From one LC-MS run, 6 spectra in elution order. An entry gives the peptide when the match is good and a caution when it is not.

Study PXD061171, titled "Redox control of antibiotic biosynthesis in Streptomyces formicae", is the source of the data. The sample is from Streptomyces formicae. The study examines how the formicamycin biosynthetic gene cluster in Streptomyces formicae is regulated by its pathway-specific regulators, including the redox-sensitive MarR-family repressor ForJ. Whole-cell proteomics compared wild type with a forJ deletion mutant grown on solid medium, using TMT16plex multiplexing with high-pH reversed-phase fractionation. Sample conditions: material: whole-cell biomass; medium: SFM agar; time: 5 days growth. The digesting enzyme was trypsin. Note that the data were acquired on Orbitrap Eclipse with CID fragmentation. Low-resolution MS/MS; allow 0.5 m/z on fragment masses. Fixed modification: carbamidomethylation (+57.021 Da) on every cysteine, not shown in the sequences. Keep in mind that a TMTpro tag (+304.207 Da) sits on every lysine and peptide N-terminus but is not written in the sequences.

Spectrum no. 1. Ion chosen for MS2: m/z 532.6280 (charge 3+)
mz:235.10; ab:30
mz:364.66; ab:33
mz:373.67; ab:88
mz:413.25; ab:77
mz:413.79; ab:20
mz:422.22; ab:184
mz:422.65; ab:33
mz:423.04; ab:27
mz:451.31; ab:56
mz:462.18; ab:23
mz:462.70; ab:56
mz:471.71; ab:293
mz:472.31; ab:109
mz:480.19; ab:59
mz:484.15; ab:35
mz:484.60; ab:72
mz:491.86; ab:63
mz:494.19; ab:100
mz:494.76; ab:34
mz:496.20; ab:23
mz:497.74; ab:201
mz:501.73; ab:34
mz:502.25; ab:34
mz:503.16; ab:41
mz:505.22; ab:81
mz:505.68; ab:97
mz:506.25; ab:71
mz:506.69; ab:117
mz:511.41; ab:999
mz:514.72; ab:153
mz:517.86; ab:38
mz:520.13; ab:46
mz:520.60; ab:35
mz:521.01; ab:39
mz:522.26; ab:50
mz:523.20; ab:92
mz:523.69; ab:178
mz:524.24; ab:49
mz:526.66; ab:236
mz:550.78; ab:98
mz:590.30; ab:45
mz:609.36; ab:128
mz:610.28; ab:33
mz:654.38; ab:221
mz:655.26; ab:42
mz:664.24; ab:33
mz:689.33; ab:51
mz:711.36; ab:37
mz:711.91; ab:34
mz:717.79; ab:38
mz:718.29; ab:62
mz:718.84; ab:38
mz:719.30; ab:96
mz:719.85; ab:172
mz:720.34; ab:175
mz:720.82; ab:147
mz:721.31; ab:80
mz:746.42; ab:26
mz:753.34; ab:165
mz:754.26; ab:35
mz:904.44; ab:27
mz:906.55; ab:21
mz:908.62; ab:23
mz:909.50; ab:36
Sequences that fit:
1. SM(ox)DVPHSAK	85%
2. another sequence or form	15%
Formula: C56[13C]14H116N14[15N]4O21S | Precursor error: -0.8 ppm | Cleavages seen: 6 of 8 | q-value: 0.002 | Measured neutral mass: 1594.862 Da
Fragment ions: 373.67 is y4^2, 422.22 is y5^2, 451.31 is y1, 471.71 is y6^2, 494.19 is b6^2, 505.22 is y2-NH3, 511.41 is a2, 522.26 is y2, 526.66 is precursor-H2O^3, 609.36 is y3, 610.28 is y3+i, 654.38 is b3, 655.26 is b3+i, 746.42 is y4, 753.34 is b4, 754.26 is b4+i

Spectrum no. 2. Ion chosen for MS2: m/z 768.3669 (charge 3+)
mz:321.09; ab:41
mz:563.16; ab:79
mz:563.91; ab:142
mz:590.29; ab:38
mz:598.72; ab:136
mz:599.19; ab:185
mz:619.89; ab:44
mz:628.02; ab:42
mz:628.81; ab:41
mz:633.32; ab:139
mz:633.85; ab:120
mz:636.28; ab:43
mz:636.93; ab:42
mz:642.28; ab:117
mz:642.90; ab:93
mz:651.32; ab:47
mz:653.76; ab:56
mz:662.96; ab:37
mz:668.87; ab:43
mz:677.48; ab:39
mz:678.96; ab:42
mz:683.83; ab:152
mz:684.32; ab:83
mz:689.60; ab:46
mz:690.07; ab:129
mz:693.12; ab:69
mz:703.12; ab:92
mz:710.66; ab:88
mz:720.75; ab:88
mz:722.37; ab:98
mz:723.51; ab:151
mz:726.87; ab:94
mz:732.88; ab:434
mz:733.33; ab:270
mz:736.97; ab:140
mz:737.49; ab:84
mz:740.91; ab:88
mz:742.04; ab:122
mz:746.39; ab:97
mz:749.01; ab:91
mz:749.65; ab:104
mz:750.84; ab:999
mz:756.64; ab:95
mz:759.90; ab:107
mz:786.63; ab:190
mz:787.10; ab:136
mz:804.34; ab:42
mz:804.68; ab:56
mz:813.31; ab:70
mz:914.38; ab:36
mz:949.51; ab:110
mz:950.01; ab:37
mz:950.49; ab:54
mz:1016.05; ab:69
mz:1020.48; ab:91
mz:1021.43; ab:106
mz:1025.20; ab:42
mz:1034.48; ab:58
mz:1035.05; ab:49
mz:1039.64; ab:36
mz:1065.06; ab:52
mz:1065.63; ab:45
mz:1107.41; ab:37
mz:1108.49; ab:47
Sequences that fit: unidentified
Measured neutral mass: 2302.079 Da

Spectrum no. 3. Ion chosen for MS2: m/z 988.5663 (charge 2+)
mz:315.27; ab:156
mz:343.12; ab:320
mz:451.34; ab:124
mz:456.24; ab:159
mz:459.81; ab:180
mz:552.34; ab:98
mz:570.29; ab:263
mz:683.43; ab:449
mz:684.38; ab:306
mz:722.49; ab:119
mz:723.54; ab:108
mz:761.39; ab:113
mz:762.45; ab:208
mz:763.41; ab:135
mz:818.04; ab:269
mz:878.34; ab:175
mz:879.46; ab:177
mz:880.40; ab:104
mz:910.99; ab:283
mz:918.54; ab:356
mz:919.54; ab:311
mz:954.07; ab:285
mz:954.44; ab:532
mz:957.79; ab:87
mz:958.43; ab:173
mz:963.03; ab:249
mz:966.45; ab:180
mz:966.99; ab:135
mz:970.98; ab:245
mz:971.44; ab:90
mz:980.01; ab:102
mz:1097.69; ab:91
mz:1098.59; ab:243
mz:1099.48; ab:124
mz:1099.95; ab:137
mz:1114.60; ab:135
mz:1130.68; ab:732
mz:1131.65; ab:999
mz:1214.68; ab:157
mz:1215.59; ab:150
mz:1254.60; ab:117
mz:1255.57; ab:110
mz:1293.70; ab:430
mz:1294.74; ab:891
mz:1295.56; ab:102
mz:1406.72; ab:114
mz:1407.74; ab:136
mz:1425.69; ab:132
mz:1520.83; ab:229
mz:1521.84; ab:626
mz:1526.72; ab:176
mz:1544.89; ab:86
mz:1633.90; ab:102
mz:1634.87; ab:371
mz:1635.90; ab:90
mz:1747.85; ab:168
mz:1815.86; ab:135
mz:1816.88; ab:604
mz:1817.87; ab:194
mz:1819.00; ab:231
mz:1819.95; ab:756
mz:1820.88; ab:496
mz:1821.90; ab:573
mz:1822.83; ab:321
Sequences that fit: not identified
Measured neutral mass: 1975.118 Da

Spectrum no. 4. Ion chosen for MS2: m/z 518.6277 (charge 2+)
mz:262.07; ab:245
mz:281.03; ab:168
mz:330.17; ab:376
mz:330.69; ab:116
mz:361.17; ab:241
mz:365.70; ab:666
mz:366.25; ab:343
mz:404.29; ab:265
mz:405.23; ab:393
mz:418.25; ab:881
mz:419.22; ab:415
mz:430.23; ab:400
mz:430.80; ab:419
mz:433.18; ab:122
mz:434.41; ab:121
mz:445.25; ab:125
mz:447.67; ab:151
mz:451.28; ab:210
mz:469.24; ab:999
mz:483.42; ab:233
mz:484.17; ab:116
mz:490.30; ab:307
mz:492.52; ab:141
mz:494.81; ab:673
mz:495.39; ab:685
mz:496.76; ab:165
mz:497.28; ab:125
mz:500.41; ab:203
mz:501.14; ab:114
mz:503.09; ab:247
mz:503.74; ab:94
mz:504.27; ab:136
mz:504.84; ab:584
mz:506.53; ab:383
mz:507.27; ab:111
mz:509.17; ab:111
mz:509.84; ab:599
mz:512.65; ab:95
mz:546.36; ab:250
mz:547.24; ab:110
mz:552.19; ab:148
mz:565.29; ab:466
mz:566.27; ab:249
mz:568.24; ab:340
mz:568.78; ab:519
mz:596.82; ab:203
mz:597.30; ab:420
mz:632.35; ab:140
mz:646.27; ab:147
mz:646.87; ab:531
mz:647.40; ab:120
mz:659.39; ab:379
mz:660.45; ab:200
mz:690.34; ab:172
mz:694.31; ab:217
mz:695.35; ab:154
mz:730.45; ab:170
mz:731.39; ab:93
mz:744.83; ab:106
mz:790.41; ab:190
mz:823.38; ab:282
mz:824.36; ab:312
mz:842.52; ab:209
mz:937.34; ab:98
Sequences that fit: not identified
Measured neutral mass: 1035.241 Da

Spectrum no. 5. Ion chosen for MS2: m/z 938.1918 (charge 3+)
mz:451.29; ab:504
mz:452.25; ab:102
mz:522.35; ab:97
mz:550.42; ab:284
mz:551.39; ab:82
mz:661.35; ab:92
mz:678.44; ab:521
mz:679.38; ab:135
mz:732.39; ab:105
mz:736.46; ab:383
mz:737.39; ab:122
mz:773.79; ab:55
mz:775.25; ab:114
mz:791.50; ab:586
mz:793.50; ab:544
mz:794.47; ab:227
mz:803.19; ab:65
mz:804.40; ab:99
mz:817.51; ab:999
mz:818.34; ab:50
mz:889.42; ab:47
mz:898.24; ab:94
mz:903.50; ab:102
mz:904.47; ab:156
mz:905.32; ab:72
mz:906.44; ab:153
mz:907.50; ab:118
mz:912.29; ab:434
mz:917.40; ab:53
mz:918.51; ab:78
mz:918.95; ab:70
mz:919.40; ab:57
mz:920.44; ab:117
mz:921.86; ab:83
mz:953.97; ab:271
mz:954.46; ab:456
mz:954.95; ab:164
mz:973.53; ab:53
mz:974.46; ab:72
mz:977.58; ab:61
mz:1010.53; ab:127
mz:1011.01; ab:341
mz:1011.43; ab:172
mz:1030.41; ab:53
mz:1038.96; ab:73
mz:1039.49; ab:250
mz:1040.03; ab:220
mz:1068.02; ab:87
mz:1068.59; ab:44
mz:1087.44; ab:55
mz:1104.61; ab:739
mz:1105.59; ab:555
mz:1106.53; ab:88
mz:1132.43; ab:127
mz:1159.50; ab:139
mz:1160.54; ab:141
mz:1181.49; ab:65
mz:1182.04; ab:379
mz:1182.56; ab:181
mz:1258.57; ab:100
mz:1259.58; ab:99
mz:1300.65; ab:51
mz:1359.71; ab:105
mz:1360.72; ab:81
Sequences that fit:
1. GDNLTVTVPVSFTEAALGGEVK	50%
2. GDNLTVTVPVTYAEAALGGEVK	35%
More than one peptide fits the precursor and some of the fragments.
Measured neutral mass: 2811.554 Da
Fragment ions, taking the likeliest candidate: 451.29 is y1, 452.25 is y1+i, 550.42 is y2, 551.39 is y2+i, 661.35 is y3-H2O, 679.38 is y3, 736.46 is y4, 737.39 is y4+i, 793.50 is y5, 794.47 is y5+i, 889.42 is y6-NH3, 904.47 is b6 or y15^2, 906.44 is y6, 918.51 is b15^2, 954.46 is b16^2, 977.58 is y7, 1011.01 is b17^2, 1039.49 is b18^2, 1068.02 is b19^2, 1104.61 is b8, 1105.59 is b8+i, 1132.43 is b20^2, 1182.04 is b21^2, 1300.65 is b10

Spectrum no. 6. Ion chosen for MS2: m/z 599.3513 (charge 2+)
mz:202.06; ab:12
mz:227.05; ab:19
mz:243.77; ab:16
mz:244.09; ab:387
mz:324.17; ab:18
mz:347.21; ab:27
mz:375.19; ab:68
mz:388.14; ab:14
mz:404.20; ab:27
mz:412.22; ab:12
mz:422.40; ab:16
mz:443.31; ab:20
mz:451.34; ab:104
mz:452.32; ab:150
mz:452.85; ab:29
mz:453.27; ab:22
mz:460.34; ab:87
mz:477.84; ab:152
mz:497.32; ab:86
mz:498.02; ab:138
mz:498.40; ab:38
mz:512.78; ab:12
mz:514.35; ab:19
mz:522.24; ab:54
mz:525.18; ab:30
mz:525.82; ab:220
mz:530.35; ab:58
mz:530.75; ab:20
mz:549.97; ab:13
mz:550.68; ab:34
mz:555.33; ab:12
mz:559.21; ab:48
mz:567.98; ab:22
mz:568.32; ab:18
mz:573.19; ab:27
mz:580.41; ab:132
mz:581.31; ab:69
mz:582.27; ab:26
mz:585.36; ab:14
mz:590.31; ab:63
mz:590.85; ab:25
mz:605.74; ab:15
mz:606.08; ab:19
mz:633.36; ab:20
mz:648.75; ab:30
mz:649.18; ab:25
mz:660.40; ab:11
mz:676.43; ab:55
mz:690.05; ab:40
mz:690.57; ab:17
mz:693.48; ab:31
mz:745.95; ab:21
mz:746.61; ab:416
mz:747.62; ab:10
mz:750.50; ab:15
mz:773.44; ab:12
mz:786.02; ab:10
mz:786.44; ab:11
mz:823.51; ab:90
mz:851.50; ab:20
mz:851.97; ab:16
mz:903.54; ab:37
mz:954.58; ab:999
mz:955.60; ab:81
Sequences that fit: not identified
Measured neutral mass: 1196.688 Da